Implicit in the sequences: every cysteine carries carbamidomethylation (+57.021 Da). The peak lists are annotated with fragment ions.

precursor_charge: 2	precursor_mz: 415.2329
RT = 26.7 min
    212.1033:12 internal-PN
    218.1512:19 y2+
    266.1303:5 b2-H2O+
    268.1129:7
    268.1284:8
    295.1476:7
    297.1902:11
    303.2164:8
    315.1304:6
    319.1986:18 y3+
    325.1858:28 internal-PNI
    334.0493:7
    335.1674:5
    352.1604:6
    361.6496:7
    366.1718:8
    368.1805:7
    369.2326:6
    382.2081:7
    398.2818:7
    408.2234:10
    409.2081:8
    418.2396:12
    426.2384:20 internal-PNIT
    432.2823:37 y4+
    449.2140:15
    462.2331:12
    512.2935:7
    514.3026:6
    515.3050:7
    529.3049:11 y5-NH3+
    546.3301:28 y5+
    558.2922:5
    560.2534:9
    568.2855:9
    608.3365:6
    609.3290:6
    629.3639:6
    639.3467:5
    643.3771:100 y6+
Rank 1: WPNITAK
Chance of being right: 99%
Other possibilities: n/a
Matched intensity: 55% | Bonds covered: 5 of 6 | Protein match: Ferredoxin (fdxA, Q57BB5) | Protein positions: 77-83

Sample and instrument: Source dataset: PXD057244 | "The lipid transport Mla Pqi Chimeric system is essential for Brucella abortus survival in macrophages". In terms of species, the sample is from Brucella abortus. Enzyme: trypsin. The spectra were recorded on timsTOF Pro.